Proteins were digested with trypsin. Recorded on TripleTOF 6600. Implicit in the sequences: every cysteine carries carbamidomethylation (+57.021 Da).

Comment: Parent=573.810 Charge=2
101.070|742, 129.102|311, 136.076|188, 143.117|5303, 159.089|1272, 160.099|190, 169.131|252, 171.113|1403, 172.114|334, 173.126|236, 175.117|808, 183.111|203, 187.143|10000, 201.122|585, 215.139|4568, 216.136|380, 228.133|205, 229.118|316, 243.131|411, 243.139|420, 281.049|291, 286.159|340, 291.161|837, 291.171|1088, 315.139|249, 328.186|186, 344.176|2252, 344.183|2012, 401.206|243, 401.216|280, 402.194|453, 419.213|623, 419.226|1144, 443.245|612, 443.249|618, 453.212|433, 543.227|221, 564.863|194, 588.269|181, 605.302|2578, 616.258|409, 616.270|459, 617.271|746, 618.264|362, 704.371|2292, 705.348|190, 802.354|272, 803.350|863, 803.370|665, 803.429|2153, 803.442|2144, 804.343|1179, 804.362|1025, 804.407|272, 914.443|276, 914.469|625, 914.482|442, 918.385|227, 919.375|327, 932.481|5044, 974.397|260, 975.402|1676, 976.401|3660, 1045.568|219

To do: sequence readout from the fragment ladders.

The precursor is at m/z 573.810, its charge is 2+, and its neutral mass is 1145.605 Da.

y fragments, read from the C-terminus, starting with one water and one proton (19.018):
y 291.171: +272.153 = an open gap
y 419.226: +128.055 = Q
y 605.302: +186.076 = W
y 704.371: +99.069 = V
y 803.442: +99.071 = V
y 932.481: +129.039 = E
y 1045.568: +113.087 = L/I
The last y ion falls 101.04 short of MH+, which corresponds to T

Reading from the N-terminal end, the b series starts at a proton (1.007):
b2 215.139: +214.132 = maybe L/I + T; order not shown
b3 344.183: +129.044 = E
b4 443.249: +99.066 = V

Reading, N- to C-terminus: TLEVVWQ[272.153 Da] (unresolved stretches are given as masses). L stands for leucine or isoleucine, which have the same mass.

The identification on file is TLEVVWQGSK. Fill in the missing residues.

The gap of 272.153 is GSK, calculated 272.148.
Peptide mass: 1145.608 Da (calculated).

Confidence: firm
Annotation:
mz,ion
187.143,a2+
932.481,y8+
215.139,b2+
605.302,y5+
704.371,y6+
344.176,y6-NH3++
803.442,y7+
344.183,b3+
159.089,imm W
419.226,y4+
291.171,y3+
101.070,imm Q
914.469,y8-H2O+
443.249,b4+
201.122,EV-CO internal
402.194,y4-NH3+
243.131,LE internal
216.136,y2-H2O+
286.159,VW internal
229.118,EV internal
129.102,y1-H2O+
401.216,y4-H2O+
1045.568,y9+
328.186,EVV internal
588.269,y5-NH3+
Another precursor seems to contribute: AVGDWYYDR (2+, m/z 572.76): b2+ 171.113, y1+ 175.117, b3+ 228.133, y3+ 453.212, y4+ 616.270, y5+ 802.354, y7+ 974.397